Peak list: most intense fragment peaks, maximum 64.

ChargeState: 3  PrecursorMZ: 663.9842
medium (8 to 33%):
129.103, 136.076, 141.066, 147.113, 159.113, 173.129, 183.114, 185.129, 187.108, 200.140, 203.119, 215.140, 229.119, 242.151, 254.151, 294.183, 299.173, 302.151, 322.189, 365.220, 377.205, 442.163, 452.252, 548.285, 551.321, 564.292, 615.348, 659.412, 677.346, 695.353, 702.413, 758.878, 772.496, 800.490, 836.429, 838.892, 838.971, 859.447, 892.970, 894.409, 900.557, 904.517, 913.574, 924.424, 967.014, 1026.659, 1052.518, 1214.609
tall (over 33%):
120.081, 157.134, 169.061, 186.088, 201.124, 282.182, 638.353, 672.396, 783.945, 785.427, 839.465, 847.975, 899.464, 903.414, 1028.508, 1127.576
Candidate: ALEC(cam)YTSIKNDFPEFR
Certainty: 99%
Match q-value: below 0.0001
What each peak is:
imm(F)	120.08
imm(Y)	136.08
a2	157.13
b2	185.13
y2	322.19
y4	548.29
y11^2	677.35
y5	695.35
y12^2	758.88
y13^2	838.89
y14-H2O^2	894.41
y14^2	903.41
y7	924.42
y8	1052.52
Likely co-fragmented peptide: LSVENFSVSAFK/2 at m/z 664.35, with y1 147.11, b2 201.12, y2 294.18, y3 365.22, y4 452.25, y5 551.32, y6 638.35, y7 785.43, y8 899.46, y9 1028.51, y10 1127.58, y11 1214.61

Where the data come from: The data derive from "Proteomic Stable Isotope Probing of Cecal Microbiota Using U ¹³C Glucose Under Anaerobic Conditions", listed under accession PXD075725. Sample conditions: organism: mouse cecal microbiota; treatment: 100% U-13C glucose labelling; medium: deoxygenated M9 medium with 0.3 g/L sodium thioglycolate; setting: anaerobic incubation. The protein sample was treated with trypsin for digestion. The instrument in this experiment was Orbitrap Fusion Lumos; ions were fragmented by HCD.